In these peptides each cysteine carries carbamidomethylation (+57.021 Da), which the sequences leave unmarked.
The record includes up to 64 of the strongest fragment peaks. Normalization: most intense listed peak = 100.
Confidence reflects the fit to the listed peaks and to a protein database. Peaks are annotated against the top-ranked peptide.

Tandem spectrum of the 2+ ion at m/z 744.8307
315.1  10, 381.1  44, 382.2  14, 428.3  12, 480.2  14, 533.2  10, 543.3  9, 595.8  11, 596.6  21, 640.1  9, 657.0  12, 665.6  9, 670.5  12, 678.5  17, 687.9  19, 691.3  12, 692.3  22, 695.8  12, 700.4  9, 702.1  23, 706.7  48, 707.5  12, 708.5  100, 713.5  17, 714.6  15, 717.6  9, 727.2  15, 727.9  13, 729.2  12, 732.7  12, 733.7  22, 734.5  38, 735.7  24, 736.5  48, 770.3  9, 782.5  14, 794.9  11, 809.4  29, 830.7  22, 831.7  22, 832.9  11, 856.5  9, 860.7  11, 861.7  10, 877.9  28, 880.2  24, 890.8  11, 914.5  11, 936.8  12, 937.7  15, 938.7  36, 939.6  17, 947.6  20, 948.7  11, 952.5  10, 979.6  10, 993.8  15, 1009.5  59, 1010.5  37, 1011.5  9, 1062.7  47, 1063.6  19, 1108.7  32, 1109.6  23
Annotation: 952.5 (y8) | 1009.5 (y9) | 1108.7 (y10) | 381.1 (b3) | 480.2 (b4) | 382.2 (b3 isotope) | 1010.5 (y9 isotope) | 1109.6 (y10 isotope)
Possible peptides: {"CGYVGSDVEDLFK": "90%"}
Modifications: only the fixed ones
Precursor mass error: -9.0 ppm
Explained intensity: 18%
Backbone bonds with an ion: 3 of 12
Order not fixed by the main ion series: C1-Y3, S6-K13

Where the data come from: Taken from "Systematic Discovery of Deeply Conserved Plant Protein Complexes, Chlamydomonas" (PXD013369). Taxon: Chlamydomonas reinhardtii. The sample: run type: fraction series; strain: UTEX 2337 (cell wall-less); material: whole cells; extract: nuclear extract (CelLytic PN kit); method: size exclusion fractionation (BioSep-SEC-s4000), Orbitrap Fusion; fraction: 34. The proteins underwent trypsin digestion. MS2 resolution: low (0.5 m/z tolerance).